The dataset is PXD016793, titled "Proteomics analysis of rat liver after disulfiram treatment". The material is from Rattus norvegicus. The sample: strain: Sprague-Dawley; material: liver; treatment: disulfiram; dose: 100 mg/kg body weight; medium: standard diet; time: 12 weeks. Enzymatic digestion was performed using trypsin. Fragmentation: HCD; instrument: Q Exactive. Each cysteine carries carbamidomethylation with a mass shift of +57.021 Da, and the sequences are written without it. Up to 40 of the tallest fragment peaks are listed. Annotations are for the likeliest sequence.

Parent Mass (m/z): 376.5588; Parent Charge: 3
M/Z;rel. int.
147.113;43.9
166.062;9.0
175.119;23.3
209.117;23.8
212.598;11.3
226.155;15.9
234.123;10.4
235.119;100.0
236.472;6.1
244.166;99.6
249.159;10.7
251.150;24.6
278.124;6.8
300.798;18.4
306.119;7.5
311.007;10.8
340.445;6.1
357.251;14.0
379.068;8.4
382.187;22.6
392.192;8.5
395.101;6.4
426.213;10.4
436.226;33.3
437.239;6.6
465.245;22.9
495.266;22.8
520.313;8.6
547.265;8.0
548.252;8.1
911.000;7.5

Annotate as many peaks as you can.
{"147.11": "y1 +K", "244.17": "y2 +P", "357.25": "y3 +L", "520.31": "y4 +Y", "235.12": "b2 +PH", "382.19": "b3 +F", "495.27": "b4 +I", "226.16": "y2-18"}

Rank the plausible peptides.
PHFIIYLPK
Match confidence: near certain

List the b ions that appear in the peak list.
b2, b3 and b4.

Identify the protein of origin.
Inter-alpha-trypsin inhibitor heavy chain 2 (Itih2, A0A8I5ZVC4), residues 707 to 715 (other genes whose proteins hold it: 2).

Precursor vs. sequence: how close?
Calculation gives m/z 376.5586, hence an error of +0.6 ppm.